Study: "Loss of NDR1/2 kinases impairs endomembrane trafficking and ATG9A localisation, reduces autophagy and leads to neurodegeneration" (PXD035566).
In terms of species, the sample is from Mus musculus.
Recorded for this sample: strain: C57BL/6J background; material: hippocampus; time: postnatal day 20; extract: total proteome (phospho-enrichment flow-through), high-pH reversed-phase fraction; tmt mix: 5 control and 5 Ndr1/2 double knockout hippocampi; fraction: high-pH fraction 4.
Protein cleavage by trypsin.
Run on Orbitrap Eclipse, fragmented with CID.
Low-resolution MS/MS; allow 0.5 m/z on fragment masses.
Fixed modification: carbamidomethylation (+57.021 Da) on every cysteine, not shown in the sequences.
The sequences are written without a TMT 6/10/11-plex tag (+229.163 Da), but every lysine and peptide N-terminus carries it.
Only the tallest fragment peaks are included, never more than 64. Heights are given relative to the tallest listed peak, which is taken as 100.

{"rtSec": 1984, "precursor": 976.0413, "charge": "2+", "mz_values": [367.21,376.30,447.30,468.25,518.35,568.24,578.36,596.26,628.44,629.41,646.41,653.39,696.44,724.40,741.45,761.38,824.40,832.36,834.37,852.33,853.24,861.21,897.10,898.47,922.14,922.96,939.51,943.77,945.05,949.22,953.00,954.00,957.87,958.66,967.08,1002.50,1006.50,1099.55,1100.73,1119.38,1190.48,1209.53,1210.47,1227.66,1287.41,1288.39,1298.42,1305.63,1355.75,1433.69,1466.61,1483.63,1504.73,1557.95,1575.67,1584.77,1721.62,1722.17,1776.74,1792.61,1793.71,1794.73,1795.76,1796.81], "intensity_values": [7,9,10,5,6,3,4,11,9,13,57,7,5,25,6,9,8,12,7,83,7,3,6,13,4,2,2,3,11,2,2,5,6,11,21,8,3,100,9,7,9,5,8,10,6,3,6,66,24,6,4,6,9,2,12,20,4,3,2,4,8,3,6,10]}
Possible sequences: {"HTQGAQPGLADQAAK": "very high, 99%"}
Formula: C78[13C]8H141N23[15N]2O26
Precursor error: -0.4 ppm
Explained intensity: 80%
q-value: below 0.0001
Peak labels: 376.30 (y1), 447.30 (y2), 518.35 (y3), 646.41 (y4), 761.38 (y5), 832.36 (y6), 1002.50 (y8), 1099.55 (y9), 1227.66 (y10), 1355.75 (y12), 1483.63 (y13), 1584.77 (y14), 367.21 (b1), 468.25 (b2), 596.26 (b3), 653.39 (b4), 724.40 (b5), 852.33 (b6), 1006.50 (b8), 1190.48 (b10), 1305.63 (b11), 1433.69 (b12), 1504.73 (b13), 1575.67 (b14), 628.44 (y4-H2O), 629.41 (y4-NH3), 1209.53 (y10-H2O), 578.36 (b3-H2O), 834.37 (b6-H2O), 568.24 (a3), 696.44 (a5), 824.40 (a6), 967.08 (parent-H2O++), 853.24 (b6 iso1), 1100.73 (y9 iso1)